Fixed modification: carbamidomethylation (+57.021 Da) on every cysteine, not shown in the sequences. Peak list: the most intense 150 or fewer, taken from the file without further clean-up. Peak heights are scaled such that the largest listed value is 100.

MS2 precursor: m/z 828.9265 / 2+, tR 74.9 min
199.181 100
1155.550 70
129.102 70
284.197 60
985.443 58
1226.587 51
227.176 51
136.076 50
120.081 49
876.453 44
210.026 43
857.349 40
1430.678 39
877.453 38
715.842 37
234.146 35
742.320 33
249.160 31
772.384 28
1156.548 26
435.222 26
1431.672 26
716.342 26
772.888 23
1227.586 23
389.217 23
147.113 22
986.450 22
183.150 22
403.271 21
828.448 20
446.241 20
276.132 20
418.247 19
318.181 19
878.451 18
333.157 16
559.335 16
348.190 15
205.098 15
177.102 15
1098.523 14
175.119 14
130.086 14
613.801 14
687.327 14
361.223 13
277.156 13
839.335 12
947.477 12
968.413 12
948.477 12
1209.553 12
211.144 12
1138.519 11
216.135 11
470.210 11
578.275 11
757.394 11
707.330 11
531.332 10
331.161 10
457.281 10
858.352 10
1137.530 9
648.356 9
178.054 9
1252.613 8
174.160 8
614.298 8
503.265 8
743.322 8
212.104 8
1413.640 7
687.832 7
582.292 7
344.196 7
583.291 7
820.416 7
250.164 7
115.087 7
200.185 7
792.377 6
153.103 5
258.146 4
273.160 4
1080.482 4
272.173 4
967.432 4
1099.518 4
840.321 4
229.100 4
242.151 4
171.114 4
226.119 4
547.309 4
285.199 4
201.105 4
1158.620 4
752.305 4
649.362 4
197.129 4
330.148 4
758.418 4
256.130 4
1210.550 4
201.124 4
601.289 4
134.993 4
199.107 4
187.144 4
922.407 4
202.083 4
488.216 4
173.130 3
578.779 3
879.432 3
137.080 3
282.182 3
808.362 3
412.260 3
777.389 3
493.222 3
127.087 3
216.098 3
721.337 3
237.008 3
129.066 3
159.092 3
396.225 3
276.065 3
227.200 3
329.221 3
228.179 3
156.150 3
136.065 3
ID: ILGFAGIKDCFSNSK, probability 99%
Molecular formula: C74H117N19O22S
Backbone bonds with an ion: 14 of 14
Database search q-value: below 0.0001
Observed mass: 1655.838 Da
Residues whose order the peaks leave open: none
Fragment annotation: {"120.08": "immonium F", "129.07": "AG internal", "129.10": "y1-18", "130.09": "y1-17", "147.11": "y1", "171.11": "LG internal", "177.10": "GF-28 internal", "199.18": "a2", "200.19": "a2+i", "202.08": "SN internal", "205.10": "GF internal", "216.14": "y2-18", "227.18": "b2", "228.18": "b2+i", "234.15": "y2", "242.15": "AGI internal", "276.07": "DC internal", "284.20": "b3", "285.20": "b3+i", "318.18": "LGF internal", "331.16": "y3-17", "333.16": "GFAG internal", "348.19": "y3", "389.22": "LGFA internal", "435.22": "y4", "493.22": "y8^2", "578.28": "y10^2", "578.78": "y10^2+i", "582.29": "y5", "613.80": "y11^2", "614.30": "y11^2+i", "687.33": "y12^2", "687.83": "y12^2+i", "707.33": "y13-17^2", "715.84": "y13^2", "716.34": "y13^2+i", "742.32": "y6", "743.32": "y6+i", "772.38": "y14^2", "772.89": "y14^2+i", "820.42": "prec-17^2", "839.34": "y7-18", "840.32": "y7-17", "857.35": "y7", "858.35": "y7+i", "967.43": "y8-18", "968.41": "y8-17", "985.44": "y8", "986.45": "y8+i", "1098.52": "y9", "1099.52": "y9+i", "1137.53": "y10-18", "1138.52": "y10-17", "1155.55": "y10", "1156.55": "y10+i", "1209.55": "y11-17", "1210.55": "y11-17+i", "1226.59": "y11", "1227.59": "y11+i", "1413.64": "y13-17", "1430.68": "y13", "1431.67": "y13+i"}

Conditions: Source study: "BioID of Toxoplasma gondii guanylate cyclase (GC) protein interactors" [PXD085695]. The biological source of the sample is Toxoplasma gondii RH. Conditions of this sample: strain: RH; material: tachyzoites (purified from human foreskin fibroblasts); treatment: biotin 160 µM; time: 18 h; medium: D10 medium on human foreskin fibroblasts; extract: streptavidin pull-down of biotinylated proteins, on-bead trypsin digest. Cleaved with trypsin. The spectra were recorded on Q Exactive.